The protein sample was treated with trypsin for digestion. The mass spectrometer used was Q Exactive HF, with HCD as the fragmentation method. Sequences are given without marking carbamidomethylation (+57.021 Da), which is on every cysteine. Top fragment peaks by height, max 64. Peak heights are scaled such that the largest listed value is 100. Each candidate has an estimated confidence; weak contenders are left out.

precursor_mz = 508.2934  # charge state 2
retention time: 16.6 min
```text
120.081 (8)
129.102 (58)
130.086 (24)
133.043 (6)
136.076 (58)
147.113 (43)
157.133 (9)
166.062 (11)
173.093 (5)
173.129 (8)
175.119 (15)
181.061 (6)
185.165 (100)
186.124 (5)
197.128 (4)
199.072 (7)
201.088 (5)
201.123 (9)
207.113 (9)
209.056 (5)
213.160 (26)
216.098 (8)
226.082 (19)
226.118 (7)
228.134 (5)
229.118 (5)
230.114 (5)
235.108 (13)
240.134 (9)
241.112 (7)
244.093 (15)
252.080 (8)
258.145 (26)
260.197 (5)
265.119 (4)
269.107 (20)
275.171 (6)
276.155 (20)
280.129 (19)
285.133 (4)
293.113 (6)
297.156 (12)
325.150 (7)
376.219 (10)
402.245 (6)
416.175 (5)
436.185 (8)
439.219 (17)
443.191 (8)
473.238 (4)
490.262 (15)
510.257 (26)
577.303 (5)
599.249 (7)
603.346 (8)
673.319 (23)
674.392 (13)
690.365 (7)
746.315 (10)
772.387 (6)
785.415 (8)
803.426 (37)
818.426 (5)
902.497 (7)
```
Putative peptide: LVEAINTQK
Estimated probability: 99%
Runners-up: none close
Calculated mass: 1014.5710 Da
Mass error: +1.3 ppm
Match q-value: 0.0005
Neutral mass: 1014.572 Da
Order not shown by the fragments: E3-A4
Explained peaks: y1-H2O 129.102 | y1-NH3 130.086 | y1 147.113 | a2 185.165 | b2 213.160 | y2-NH3 258.145 | y2 275.171 | y3 376.219 | y4-NH3 473.238 | y4 490.262 | y5 603.346 | y7-H2O 785.415 | y7 803.426 | y8 902.497